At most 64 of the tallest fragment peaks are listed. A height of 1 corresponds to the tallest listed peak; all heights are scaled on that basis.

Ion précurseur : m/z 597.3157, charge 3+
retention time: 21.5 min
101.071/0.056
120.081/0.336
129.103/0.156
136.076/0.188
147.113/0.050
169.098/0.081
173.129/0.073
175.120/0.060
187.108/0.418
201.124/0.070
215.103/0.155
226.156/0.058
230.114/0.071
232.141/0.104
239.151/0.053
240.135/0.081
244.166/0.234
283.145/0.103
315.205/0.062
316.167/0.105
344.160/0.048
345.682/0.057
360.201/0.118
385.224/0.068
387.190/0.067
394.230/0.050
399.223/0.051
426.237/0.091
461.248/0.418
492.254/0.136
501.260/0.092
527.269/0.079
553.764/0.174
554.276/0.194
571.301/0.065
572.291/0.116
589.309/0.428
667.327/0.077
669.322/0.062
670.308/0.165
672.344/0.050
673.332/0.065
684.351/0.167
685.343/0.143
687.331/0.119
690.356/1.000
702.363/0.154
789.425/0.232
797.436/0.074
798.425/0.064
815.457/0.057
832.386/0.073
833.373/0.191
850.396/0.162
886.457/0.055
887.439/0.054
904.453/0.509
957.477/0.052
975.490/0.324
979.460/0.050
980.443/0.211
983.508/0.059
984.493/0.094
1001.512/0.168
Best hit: QKMGVASIADVTQTQGR (prob. 99%)
Mods: none
Elemental formula: C73H128N24O26S
Calculated mass: 1788.9152 Da
Mass error: +5.6 ppm
Matched intensity: 63%
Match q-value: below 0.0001
Protein's organism: Nitratidesulfovibrio vulgaris
Measured neutral mass: 1788.925 Da
Residues whose order the peaks leave open: Q1-S7
Assignments: 175.120 (y1) | 232.141 (y2) | 360.201 (y3) | 461.248 (y4) | 589.309 (y5) | 690.356 (y6) | 345.682 (y6^2) | 789.425 (y7) | 904.453 (y8) | 975.490 (y9) | 702.363 (b7) | 1001.512 (b10) | 501.260 (b10^2) | 571.301 (y5-H2O) | 672.344 (y6-H2O) | 673.332 (y6-NH3) | 957.477 (y9-H2O) | 239.151 (b2-H2O) | 240.135 (b2-NH3) | 527.269 (b5-NH3) | 684.351 (b7-H2O) | 685.343 (b7-NH3) | 797.436 (b8-H2O) | 798.425 (b8-NH3) | 399.223 (b8-H2O^2) | 983.508 (b10-H2O) | 984.493 (b10-NH3) | 492.254 (b10-H2O^2) | 101.071 (a1) | 173.129 (int SI-CO) | 187.108 (int DV-CO) | 201.124 (int SI) | 215.103 (int DV) | 230.114 (int TQ) | 387.190 (int SIAD)

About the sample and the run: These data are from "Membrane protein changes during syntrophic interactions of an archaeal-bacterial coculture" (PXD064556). The study covers Nitratidesulfovibrio vulgaris str. Hildenborough and Methanococcus maripaludis S2. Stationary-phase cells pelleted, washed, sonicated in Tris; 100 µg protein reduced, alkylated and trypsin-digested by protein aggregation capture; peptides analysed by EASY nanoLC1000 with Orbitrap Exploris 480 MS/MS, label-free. The sample: material: whole cells; medium: CCMA medium, anaerobic, 37 °C; time: stationary phase. Digestion enzyme: trypsin. Fragmentation was carried out by HCD, with Orbitrap Exploris 480 as the instrument.